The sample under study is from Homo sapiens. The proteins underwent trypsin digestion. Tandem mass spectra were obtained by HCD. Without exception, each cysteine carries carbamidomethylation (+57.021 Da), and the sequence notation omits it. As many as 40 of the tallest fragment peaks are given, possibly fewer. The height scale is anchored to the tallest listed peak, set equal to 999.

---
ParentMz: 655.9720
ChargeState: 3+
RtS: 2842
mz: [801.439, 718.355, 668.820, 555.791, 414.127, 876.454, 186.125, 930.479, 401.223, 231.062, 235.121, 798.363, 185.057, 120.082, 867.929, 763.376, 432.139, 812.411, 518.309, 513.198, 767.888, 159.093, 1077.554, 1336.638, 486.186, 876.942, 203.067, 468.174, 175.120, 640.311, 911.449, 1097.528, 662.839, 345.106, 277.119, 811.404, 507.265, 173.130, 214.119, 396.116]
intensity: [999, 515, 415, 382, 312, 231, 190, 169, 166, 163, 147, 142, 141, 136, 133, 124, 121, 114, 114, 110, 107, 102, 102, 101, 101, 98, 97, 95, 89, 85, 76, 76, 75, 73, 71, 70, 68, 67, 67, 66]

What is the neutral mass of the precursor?
Evaluating 3 × (m/z − 1.00728) gives 1964.894 Da.

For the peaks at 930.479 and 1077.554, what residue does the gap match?
It works out to 147.075, which fits phenylalanine (F) (residue mass 147.068).

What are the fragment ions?
y1 175.12
y4 518.31
y6 801.44
y6^2 401.22
y7 930.48
y8 1077.55
y10^2 640.31
y11 1336.64
y11^2 668.82
y12^2 718.36
y13^2 767.89
y14^2 811.40
b2 231.06
b3 345.11
b4 432.14
b4-H2O 414.13
b5-H2O 513.20
a2 203.07
int. FE 277.12
immonium F 120.08
immonium W 159.09

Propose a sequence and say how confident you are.
DDNSVVGSDFEPWTNKR (secure)

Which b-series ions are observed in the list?
b2, b3 and b4.

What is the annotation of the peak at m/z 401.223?
m/z 401.223 = y6^2; the last 6 residues (PWTNKR), charge 2+.

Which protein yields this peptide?
VPS35 endosomal protein-sorting factor-like (VPS35L, Q7Z3J2), residues 105 to 121.

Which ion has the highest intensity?
For m/z 801.439, the assignment is y6: the last 6 residues (PWTNKR), charge 1+.